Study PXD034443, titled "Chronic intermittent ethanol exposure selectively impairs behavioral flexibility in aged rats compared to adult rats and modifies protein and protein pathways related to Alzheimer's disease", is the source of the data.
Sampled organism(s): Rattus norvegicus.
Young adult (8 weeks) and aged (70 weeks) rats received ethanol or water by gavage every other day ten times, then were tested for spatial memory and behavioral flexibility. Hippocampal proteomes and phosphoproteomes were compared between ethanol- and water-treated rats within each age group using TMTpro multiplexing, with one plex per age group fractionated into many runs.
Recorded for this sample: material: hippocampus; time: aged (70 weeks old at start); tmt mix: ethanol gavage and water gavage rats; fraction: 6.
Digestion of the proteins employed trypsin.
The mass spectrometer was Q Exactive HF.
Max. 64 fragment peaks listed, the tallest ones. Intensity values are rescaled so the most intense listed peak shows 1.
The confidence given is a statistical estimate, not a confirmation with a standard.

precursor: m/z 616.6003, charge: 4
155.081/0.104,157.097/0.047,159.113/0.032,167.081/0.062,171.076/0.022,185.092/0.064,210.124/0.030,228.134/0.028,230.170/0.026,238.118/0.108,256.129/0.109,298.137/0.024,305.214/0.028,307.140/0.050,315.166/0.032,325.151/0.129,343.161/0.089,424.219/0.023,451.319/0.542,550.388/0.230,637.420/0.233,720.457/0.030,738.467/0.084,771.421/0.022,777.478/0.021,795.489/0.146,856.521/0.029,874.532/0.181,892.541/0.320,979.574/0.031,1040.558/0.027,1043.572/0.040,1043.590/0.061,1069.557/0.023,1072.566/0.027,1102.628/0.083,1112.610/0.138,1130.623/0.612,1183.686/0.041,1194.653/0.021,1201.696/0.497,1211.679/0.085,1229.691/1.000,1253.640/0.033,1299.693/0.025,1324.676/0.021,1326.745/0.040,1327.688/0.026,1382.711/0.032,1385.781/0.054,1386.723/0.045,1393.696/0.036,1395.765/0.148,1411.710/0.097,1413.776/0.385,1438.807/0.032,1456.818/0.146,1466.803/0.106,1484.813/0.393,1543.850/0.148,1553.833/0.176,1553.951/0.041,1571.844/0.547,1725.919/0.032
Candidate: (+304.21)-TQGR(+14.02)GGPASVPSASPGTSVK(+304.21)
Match probability: 80%
Neutral mass: 2462.372 Da
Explained peaks: int. GP = 155.081; int. PS-CO = 157.097; int. PS-H2O = 167.081; int. PS = 185.092; int. PAS-H2O = 238.118; int. PAS = 256.129; intact tag = 305.214; int. PSAS = 343.161; y(1) = 451.319; y(2) = 550.388; y(3) = 637.420; y(4)-H2O = 720.457; y(4) = 738.467; y(5)-H2O = 777.478; y(5) = 795.489; y(6)-H2O = 874.532; y(6) = 892.541; y(7) = 979.574; b(8) = 1043.590; a(9) = 1102.628; b(9)-H2O = 1112.610; b(9) = 1130.623; a(10) = 1201.696; b(10)-H2O = 1211.679; b(10) = 1229.691; b(11) = 1326.745; a(12) = 1385.781; b(12)-H2O = 1395.765; b(12) = 1413.776; a(13) = 1456.818; b(13)-H2O = 1466.803; b(13) = 1484.813; a(14) = 1543.850; b(14)-H2O = 1553.833; b(14) = 1571.844; b(16) = 1725.919